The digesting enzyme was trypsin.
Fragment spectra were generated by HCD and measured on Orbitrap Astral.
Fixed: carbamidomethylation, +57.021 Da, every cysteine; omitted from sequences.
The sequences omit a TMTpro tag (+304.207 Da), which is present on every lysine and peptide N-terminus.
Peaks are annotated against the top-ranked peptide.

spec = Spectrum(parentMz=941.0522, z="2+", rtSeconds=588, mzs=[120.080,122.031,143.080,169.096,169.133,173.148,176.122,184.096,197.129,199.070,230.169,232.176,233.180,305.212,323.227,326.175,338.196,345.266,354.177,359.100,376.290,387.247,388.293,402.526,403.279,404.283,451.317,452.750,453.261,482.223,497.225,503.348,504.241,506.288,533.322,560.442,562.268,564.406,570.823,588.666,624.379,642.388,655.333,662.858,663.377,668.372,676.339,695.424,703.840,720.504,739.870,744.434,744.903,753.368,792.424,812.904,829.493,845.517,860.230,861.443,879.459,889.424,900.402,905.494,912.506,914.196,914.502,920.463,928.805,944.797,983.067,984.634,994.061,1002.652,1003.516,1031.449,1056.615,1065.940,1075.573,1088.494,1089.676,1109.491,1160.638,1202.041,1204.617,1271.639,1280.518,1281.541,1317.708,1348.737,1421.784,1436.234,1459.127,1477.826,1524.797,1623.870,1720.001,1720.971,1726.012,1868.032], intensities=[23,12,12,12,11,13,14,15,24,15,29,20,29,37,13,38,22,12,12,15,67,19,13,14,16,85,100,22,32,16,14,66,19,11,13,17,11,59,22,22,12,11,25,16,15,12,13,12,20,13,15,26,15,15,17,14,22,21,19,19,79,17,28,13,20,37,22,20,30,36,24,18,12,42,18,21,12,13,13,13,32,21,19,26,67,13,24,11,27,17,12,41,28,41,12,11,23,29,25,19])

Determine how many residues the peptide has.
It has 11 residues.

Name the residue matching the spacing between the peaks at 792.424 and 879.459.
They sit 87.035 apart, and that matches serine (S) (residue mass 87.032).

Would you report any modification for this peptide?
No modifications to list.

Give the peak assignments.
305.21 -> intact tag; 376.29 -> a1; 404.28 -> b1; 451.32 -> y1; 503.35 -> b2; 564.41 -> y2; 663.38 -> b3; 792.42 -> b4; 861.44 -> b5-H2O; 879.46 -> b5; 984.63 -> y6-H2O; 1002.65 -> y6; 1075.57 -> b7; 1089.68 -> y7; 1204.62 -> b8; 1317.71 -> b9; 1477.83 -> y10

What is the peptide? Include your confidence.
VVCESPVEIIK
Probability correct: 99%

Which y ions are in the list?
y1, y2, y6, y7 and y10.